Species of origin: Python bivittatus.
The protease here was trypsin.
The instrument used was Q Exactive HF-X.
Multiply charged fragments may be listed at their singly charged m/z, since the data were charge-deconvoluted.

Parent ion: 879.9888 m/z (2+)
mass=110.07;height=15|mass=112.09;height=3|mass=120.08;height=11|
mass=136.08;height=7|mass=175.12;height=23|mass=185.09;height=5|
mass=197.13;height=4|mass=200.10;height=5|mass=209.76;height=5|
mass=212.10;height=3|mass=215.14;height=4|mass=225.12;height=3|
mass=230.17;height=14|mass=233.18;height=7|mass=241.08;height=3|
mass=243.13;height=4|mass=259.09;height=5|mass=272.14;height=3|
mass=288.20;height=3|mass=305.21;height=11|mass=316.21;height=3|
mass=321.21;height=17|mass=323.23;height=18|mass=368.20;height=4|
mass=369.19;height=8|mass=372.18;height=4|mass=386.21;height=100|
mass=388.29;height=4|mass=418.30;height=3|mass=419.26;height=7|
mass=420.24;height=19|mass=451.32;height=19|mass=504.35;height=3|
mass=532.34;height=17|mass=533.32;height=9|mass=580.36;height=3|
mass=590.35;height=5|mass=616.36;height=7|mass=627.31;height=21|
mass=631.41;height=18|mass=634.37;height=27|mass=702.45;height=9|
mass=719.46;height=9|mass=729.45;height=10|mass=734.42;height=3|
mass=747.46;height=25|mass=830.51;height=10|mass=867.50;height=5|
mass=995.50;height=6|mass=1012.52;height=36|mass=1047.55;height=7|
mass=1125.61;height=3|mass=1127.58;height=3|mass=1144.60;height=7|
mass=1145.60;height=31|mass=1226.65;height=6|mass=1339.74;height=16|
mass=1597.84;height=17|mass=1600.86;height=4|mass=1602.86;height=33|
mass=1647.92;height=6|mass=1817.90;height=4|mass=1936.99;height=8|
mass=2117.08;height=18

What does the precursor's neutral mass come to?
1757.963 Da. Working: subtract the proton mass 1.00728 from the m/z, then multiply by 2.

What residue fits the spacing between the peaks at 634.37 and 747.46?
The spacing of 113.09 matches leucine or isoleucine (L/I), whose residue mass is 113.08.

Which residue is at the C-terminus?
Arginine (R)

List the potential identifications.
[+304.2071]-DITIPPLGFDPNR - 0.99

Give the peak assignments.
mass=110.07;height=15 [unassigned]|mass=112.09;height=3 [imm. R-NH3]|mass=120.08;height=11 [imm. F]|
mass=136.08;height=7 [unassigned]|mass=175.12;height=23 [y_1]|mass=185.09;height=5 [unassigned]|
mass=197.13;height=4 [int(IT-H2O)]|mass=200.10;height=5 [unassigned]|mass=209.76;height=5 [unassigned]|
mass=212.10;height=3 [int(PN)]|mass=215.14;height=4 [int(IT)]|mass=225.12;height=3 [unassigned]|
mass=230.17;height=14 [unassigned]|mass=233.18;height=7 [unassigned]|mass=241.08;height=3 [unassigned]|
mass=243.13;height=4 [unassigned]|mass=259.09;height=5 [unassigned]|mass=272.14;height=3 [y_2-NH3]|
mass=288.20;height=3 [unassigned]|mass=305.21;height=11 [tag ion]|mass=316.21;height=3 [unassigned]|
mass=321.21;height=17 [unassigned]|mass=323.23;height=18 [unassigned]|mass=368.20;height=4 [y_3-H2O]|
mass=369.19;height=8 [y_3-NH3]|mass=372.18;height=4 [unassigned]|mass=386.21;height=100 [y_3]|
mass=388.29;height=4 [unassigned]|mass=418.30;height=3 [unassigned]|mass=419.26;height=7 [unassigned]|
mass=420.24;height=19 [b_1]|mass=451.32;height=19 [unassigned]|mass=504.35;height=3 [unassigned]|
mass=532.34;height=17 [unassigned]|mass=533.32;height=9 [b_2]|mass=580.36;height=3 [unassigned]|
mass=590.35;height=5 [unassigned]|mass=616.36;height=7 [b_3-H2O]|mass=627.31;height=21 [int(PPLGFD)]|
mass=631.41;height=18 [unassigned]|mass=634.37;height=27 [b_3]|mass=702.45;height=9 [unassigned]|
mass=719.46;height=9 [a_4]|mass=729.45;height=10 [b_4-H2O]|mass=734.42;height=3 [unassigned]|
mass=747.46;height=25 [b_4]|mass=830.51;height=10 [unassigned]|mass=867.50;height=5 [unassigned]|
mass=995.50;height=6 [y_9-NH3]|mass=1012.52;height=36 [y_9]|mass=1047.55;height=7 [unassigned]|
mass=1125.61;height=3 [y_10]|mass=1127.58;height=3 [unassigned]|mass=1144.60;height=7 [unassigned]|
mass=1145.60;height=31 [unassigned]|mass=1226.65;height=6 [y_11]|mass=1339.74;height=16 [y_12]|
mass=1597.84;height=17 [unassigned]|mass=1600.86;height=4 [unassigned]|mass=1602.86;height=33 [unassigned]|
mass=1647.92;height=6 [unassigned]|mass=1817.90;height=4 [unassigned]|mass=1936.99;height=8 [unassigned]|
mass=2117.08;height=18 [unassigned]